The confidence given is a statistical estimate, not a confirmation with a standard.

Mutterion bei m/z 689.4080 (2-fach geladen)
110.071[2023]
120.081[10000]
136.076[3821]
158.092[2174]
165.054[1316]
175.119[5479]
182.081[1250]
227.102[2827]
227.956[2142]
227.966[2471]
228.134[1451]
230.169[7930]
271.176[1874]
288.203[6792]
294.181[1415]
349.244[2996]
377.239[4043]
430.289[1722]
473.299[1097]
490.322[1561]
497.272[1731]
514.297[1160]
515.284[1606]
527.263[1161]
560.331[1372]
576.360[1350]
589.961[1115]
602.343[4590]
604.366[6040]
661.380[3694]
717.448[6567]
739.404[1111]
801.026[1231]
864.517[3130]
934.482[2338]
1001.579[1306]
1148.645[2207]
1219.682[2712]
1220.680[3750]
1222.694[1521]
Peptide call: [TMT6plex]-FINLFPEIR, 99%
PTMs: a TMT 6/10/11-plex tag on the N-terminus | Precursor error: -0.3 ppm | Explained intensity: 59% | Stretches of unproven order: P6-E7
Peak assignments: 120.081: immonium F; 158.092: y1-NH3; 175.119: y1; 227.102: int. PE; 228.134: int. IN; 230.169: intact tag; 271.176: y2-NH3; 288.203: y2; 349.244: a1; 377.239: b1; 490.322: b2; 497.272: y4-NH3; 514.297: y4; 604.366: b3; 717.448: b4; 864.517: b5; 1001.579: y8

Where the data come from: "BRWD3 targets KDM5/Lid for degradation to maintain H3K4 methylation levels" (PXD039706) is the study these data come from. organism=Drosophila melanogaster. Sample details: material: embryos; time: 18-24 h after egg laying; extract: anti-HA immunoprecipitation; mixed conditions: BRWD3-HA IP and Oregon-R control IP, 3 replicates each. Cleaved with trypsin. Acquisition details: instrument Orbitrap Fusion, fragmentation HCD.